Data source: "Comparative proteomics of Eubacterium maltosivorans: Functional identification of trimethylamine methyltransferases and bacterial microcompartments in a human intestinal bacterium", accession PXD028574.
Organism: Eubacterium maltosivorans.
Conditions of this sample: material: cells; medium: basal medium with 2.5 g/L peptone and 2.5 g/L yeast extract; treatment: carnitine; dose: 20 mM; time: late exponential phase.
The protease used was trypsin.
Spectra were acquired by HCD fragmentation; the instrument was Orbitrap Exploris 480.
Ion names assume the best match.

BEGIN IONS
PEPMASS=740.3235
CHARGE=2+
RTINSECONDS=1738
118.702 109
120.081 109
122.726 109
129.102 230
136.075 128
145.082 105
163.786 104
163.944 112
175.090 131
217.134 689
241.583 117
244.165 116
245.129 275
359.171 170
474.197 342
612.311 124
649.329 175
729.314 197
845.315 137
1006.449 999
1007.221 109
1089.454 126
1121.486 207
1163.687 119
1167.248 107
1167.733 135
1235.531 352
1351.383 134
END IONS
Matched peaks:
649.329	y5
1006.449	y8
1121.486	y9
1235.531	y10
245.129	b2
359.171	b3
474.197	b4
129.102	y1-H2O
217.134	a2
729.314	int PEMEEL
120.081	immonium F
First choice: PFNDPEMEELMK
Confidence in the match: moderate
Precursor neutral mass: 1478.632 Da